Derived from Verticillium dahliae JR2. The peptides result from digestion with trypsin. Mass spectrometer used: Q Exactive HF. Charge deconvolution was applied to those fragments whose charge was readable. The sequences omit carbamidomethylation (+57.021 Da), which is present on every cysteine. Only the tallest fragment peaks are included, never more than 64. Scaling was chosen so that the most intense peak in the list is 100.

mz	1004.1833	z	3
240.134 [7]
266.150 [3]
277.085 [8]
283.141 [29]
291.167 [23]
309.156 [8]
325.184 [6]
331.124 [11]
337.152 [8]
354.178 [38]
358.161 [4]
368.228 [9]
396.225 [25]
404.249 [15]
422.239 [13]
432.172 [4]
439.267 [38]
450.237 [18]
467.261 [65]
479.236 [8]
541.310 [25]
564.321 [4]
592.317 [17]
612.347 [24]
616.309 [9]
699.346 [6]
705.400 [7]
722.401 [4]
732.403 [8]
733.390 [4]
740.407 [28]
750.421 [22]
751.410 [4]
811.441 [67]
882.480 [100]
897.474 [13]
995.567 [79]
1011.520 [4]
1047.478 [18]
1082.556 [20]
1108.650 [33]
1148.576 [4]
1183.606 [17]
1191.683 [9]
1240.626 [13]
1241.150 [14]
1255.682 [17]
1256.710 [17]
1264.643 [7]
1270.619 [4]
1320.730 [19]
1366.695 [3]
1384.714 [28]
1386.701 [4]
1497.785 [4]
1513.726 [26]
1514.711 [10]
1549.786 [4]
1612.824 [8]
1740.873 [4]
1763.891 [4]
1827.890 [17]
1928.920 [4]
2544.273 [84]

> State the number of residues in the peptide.
29 amino acid residues.

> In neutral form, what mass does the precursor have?
First m/z − 1.00728, then × 3: 3009.528 Da.

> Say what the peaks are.
y3 291.167, y4 404.249, y5 541.310, y6 612.347, y7 740.407, y8 811.441, y9 882.480, y10 995.567, y11 1108.650, y12 1255.682, y13 1384.714, y14 1497.785, y15 1612.824, y16 1740.873, y24 2544.273, b3 240.134, b4 354.178, b5 467.261, b6 564.321, b8 750.421, b9 897.474, b10 1011.520, b11 1082.556, b12 1183.606, b13 1270.619, b15 1513.726, y7-H2O 722.401, y12-CH4SO 1191.683, y13-CH4SO 1320.730, y13-H2O 1366.695, b4-NH3 337.152, b5-NH3 450.237, b8-H2O 732.403, b8-NH3 733.390, a5 439.267, EM(ox) internal 277.085, PAN internal 283.141, NLP internal 325.184, SQD internal 331.124, DIE internal 358.161, PANL internal 396.225, TSQD internal 432.172, PSVFNA internal 616.309

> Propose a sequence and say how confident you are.
  APANLPSVFNATSQDIEM(ox)LLAAQAHIGSK - 0.99